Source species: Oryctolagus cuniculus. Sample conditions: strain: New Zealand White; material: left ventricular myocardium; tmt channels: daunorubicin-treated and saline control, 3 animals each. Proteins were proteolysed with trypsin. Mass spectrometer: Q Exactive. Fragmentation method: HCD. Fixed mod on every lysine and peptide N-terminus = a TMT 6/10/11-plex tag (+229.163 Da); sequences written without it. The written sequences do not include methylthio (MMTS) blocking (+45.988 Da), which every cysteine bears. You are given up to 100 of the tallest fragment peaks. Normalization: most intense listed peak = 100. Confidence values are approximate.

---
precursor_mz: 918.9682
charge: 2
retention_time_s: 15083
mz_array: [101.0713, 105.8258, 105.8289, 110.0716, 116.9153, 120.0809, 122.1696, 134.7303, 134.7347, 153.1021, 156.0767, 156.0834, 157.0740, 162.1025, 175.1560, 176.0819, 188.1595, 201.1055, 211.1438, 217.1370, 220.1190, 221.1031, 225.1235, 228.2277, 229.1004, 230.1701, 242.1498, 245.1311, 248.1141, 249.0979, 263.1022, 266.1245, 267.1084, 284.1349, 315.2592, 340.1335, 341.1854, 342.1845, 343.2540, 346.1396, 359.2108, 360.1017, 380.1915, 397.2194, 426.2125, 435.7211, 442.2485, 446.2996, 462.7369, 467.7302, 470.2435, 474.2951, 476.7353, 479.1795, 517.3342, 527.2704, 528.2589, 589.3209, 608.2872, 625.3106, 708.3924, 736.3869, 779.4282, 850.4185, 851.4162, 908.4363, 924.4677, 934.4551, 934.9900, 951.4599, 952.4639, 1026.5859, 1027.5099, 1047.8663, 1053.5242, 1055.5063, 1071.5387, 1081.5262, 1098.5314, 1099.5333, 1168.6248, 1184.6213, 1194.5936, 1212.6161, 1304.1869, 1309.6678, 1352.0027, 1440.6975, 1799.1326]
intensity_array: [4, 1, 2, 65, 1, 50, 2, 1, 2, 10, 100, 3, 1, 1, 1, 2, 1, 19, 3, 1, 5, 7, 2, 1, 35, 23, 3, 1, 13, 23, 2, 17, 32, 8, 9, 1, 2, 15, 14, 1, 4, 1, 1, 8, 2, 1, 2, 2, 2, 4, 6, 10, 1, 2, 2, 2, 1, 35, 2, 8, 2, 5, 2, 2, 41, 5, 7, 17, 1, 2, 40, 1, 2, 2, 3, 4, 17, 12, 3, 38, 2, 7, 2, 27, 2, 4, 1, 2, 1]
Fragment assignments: immonium Q (101.0713), immonium H (110.0716), immonium F (120.0809), y1 (156.0767), PM-CO internal (201.1055), LP internal (211.1438), ML-CO internal (217.1370), PM internal (229.1004), cleaved tag (230.1701), LQ internal (242.1498), ML internal (245.1311), DF internal (263.1022), y2-H2O (266.1245), y2-NH3 (267.1084), y2 (284.1349), a1 (315.2592), LPM internal (342.1845), b1 (343.2540), y3-NH3 (380.1915), y3 (397.2194), a2 (446.2996), PMLQ internal (470.2435), b2 (474.2951), DFDT internal (479.1795), y4 (528.2589), b3 (589.3209), y5-NH3 (608.2872), y5 (625.3106), a4 (708.3924), b4 (736.3869), b5 (851.4162), a6 (924.4677), b6-H2O (934.4551), b6 (952.4639), a7 (1071.5387), b7-H2O (1081.5262), b7 (1099.5333), a8 (1184.6213), b8 (1212.6161), b9 (1309.6678), b10 (1440.6975)
Match: LMDFDTFLPMLQH, probability 99%
Modifications: only the fixed ones; Molecular formula: C82[13C]4H130N17[15N]O22S2; Precursor mass error: +3.6 ppm; Intensity explained: 83%; Backbone bonds with an ion: 12 of 12; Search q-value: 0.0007; Protein: Myosin light chain 3 (MYL3, A0A5F9C659); Location: 177-189; Taxon: Oryctolagus cuniculus; Precursor neutral mass: 1835.922 Da; Cleavage: one end was not made by the enzyme